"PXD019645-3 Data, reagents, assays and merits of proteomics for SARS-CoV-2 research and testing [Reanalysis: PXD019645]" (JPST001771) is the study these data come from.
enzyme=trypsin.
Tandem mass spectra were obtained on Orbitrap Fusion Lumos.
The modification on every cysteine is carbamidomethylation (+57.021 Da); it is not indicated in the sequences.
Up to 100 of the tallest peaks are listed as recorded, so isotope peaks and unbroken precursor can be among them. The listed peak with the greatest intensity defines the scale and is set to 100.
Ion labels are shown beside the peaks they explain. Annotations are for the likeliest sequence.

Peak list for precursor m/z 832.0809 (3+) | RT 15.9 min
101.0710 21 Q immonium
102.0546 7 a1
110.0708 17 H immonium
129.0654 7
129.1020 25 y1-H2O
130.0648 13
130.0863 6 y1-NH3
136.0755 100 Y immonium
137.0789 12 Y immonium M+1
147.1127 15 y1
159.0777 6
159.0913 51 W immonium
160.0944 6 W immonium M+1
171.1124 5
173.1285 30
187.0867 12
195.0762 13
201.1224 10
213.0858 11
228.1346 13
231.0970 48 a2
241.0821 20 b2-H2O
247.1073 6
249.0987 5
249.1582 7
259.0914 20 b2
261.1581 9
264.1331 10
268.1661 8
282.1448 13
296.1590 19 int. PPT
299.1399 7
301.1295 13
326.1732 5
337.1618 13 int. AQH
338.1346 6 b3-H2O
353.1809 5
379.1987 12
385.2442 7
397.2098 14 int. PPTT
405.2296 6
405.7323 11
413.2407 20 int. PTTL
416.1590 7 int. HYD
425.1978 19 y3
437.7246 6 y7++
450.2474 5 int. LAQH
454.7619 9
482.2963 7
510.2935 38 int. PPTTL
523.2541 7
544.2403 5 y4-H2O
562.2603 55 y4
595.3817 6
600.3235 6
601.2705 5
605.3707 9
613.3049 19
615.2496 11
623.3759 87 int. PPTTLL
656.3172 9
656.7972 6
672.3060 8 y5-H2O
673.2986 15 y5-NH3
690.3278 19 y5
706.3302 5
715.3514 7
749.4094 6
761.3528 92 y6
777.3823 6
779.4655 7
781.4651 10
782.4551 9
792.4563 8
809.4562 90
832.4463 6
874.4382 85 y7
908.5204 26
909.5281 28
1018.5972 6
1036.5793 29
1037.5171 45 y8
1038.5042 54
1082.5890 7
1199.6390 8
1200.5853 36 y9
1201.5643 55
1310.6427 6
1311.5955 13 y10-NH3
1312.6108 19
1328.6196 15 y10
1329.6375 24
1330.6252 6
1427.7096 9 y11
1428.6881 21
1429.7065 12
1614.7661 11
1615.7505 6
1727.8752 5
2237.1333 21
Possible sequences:
1. EEPPTTLLWVQYYLAQHYDK (99%)
Theoretical neutral mass: 2493.2216 Da; Error: -0.3 ppm; Bonds covered: 11 of 19; Neutral mass: 2493.221 Da; Order taken from the database: P3-W9, Y18-D19